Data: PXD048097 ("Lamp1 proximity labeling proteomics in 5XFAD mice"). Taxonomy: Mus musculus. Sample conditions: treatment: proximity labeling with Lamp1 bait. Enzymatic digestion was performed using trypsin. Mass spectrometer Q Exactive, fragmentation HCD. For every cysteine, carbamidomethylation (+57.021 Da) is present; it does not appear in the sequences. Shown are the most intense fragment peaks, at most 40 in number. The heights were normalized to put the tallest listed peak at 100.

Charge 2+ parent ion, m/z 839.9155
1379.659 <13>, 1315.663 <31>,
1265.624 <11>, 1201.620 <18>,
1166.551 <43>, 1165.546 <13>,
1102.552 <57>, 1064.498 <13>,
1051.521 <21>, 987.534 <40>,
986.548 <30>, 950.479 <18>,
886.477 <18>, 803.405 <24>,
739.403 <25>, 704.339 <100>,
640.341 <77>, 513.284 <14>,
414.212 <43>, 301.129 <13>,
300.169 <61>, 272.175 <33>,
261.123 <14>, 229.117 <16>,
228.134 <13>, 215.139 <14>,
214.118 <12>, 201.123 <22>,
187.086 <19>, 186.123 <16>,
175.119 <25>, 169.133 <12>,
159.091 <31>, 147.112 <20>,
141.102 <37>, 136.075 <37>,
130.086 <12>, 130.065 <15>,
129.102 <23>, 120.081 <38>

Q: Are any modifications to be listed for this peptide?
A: Yes. Modification(s): oxidation on M13.

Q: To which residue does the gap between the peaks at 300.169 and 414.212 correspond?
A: The distance between the peaks is 114.043, which fits the residue mass of asparagine (N), 114.043.

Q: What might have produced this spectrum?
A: {"LWNVDTFVPVGEM(+15.99)R": 0.99}

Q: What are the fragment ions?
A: 175.119 [y(1)], 704.339 [y(6)], 803.405 [y(7)], 950.479 [y(8)], 1051.521 [y(9)], 1166.551 [y(10)], 1265.624 [y(11)], 1379.659 [y(12)], 300.169 [b(2)], 414.212 [b(3)], 513.284 [b(4)], 640.341 [y(6)-CH4SO], 886.477 [y(8)-CH4SO], 1102.552 [y(10)-CH4SO], 1201.620 [y(11)-CH4SO], 1315.663 [y(12)-CH4SO], 272.175 [a(2)], 186.123 [internal-NV-CO], 214.118 [internal-NV], 301.129 [internal-WN], 120.081 [F immonium], 159.091 [W immonium]

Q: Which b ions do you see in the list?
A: b2, b3 and b4.